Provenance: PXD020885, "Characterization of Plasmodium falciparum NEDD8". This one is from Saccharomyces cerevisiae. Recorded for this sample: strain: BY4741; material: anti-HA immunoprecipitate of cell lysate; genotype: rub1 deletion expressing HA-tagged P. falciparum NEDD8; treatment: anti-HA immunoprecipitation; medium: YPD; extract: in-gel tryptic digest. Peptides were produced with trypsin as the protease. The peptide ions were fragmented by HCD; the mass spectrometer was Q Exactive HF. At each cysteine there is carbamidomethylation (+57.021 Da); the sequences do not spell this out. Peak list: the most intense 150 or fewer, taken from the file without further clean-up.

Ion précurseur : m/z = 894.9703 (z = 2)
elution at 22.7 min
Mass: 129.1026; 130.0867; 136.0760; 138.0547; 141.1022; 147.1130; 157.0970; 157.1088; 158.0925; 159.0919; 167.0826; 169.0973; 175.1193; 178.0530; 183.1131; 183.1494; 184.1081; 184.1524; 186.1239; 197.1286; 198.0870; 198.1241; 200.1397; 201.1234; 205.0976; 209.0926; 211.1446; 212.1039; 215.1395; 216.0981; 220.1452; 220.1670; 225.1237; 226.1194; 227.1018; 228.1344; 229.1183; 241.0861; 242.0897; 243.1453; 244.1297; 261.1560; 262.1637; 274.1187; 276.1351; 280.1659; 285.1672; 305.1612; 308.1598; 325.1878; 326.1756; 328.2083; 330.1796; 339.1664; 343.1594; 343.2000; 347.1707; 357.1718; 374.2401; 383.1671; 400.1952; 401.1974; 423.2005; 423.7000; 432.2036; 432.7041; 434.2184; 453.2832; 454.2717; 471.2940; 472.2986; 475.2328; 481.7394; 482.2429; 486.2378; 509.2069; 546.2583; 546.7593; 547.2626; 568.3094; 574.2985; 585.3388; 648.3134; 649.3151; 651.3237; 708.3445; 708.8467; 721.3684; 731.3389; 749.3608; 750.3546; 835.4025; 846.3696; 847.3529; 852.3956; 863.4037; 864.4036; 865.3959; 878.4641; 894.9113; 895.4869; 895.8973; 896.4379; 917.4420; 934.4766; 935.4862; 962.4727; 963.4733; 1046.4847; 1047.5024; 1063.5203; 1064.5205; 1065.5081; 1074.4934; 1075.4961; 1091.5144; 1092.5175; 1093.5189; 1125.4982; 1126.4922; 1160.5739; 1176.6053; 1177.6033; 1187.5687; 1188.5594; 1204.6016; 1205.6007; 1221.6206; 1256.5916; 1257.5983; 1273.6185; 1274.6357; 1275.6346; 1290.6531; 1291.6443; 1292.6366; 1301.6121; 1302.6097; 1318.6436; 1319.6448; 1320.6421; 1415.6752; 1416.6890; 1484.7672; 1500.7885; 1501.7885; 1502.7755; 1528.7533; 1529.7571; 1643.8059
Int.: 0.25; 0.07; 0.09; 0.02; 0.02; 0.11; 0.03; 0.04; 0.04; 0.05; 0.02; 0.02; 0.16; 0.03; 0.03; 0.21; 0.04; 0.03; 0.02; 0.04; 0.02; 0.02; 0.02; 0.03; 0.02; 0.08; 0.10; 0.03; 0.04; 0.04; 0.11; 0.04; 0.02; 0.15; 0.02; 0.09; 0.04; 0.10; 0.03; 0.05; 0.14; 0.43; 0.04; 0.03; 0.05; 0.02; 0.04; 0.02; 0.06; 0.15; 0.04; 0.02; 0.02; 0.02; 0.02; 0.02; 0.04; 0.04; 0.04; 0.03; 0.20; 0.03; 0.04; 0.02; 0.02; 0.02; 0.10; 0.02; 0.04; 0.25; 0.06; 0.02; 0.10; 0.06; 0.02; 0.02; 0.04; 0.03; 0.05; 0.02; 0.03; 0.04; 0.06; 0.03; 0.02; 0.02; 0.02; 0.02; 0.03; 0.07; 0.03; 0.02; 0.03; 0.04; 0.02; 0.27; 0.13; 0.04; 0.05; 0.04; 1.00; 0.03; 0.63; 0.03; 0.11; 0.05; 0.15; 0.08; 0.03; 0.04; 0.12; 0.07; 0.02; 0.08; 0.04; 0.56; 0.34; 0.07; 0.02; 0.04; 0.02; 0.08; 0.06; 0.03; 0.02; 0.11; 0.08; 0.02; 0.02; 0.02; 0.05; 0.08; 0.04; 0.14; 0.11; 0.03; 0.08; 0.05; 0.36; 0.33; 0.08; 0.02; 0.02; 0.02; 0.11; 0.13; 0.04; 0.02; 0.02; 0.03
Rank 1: RQDFTTNVEINPINK
Confidence in the match: confident
Other candidates: -
Modified residues: none | Backbone bonds with an ion: 13 of 14 | From protein: NET1-associated nuclear protein 1 (NAN1, Q02931) | Species: Saccharomyces cerevisiae
Explained peaks:
1091.5144 b9
261.1560 y2
1318.6436 b11
1092.5175 b9 M+1
1319.6448 b11 M+1
863.4037 b7
129.1026 y1-H2O
471.2940 y4
183.1494 internal-PI-CO
400.1952 b3
325.1878 internal-INP
962.4727 b8
244.1297 y2-NH3
1290.6531 a11
864.4036 b7 M+1
1063.5203 a9
1204.6016 b10
934.4766 a8
147.1130 y1
211.1446 internal-PI
481.7394 b8²⁺
228.1344 internal-IN
1320.6421 b11 M+2
1205.6007 b10 M+1
1176.6053 a10
1074.4934 b9-NH3
963.4733 b8 M+1
1301.6121 b11-NH3
1064.5205 a9 M+1
1093.5189 b9 M+2
130.0867 y1-NH3
749.3608 b6
472.2986 y4 M+1
482.2429 b8²⁺ M+1
648.3134 b5
1177.6033 a10 M+1
935.4862 a8 M+1
1302.6097 b11-NH3 M+1
243.1453 y2-H2O
547.2626 b4
454.2717 y4-NH3
423.2005 b7-H2O²⁺
585.3388 y5
184.1081 internal-NP-CO
285.1672 b2
1075.4961 b9-NH3 M+1
374.2401 y3
229.1183 internal-VE
216.0981 internal-TN
546.2583 b9²⁺
846.3696 b7-NH3
401.1974 b3 M+1
383.1671 b3-NH3
1187.5687 b10-NH3
546.7593 b9²⁺ M+1
212.1039 internal-NP
201.1234 internal-VE-CO
184.1524 internal-PI-CO M+1
649.3151 b5 M+1
708.8467 b12²⁺ M+1
568.3094 y5-NH3
432.2036 b7²⁺
835.4025 a7
198.0870 internal-TN-H2O
200.1397 internal-IN-CO
708.3445 b12²⁺
453.2832 y4-H2O
432.7041 b7²⁺ M+1
721.3684 a6
423.7000 b7-H2O²⁺ M+1
343.1594 internal-NVE